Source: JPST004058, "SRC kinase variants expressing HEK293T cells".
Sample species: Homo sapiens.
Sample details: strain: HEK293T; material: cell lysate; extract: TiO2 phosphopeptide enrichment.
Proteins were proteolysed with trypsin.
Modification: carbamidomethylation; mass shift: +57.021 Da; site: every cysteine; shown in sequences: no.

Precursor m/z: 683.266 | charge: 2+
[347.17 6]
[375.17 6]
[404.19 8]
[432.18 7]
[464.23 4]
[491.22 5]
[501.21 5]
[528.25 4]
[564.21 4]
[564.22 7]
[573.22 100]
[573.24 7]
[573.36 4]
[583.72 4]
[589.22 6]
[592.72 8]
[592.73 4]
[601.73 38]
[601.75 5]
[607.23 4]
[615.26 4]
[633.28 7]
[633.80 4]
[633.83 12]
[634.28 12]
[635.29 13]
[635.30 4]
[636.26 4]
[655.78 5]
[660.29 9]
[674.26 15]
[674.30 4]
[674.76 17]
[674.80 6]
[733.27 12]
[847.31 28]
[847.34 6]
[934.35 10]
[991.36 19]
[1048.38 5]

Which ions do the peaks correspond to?
  589.22 y5
  733.27 y7
  847.31 y9
  934.35 y10
  991.36 y11
  1048.38 y12
  573.22 y13++
  601.73 y14++
  375.17 b4
  432.18 b5
  564.22 y13-H2O++
  592.72 y14-H2O++
  501.21 b6-H2O
  615.26 b8-H2O
  404.19 a5
  634.28 precursor-H3PO4++
  674.26 precursor-H2O++
  674.76 precursor-NH3++

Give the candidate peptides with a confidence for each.
YGPGGSGGSGGY[+79.9663]GGR, 0.95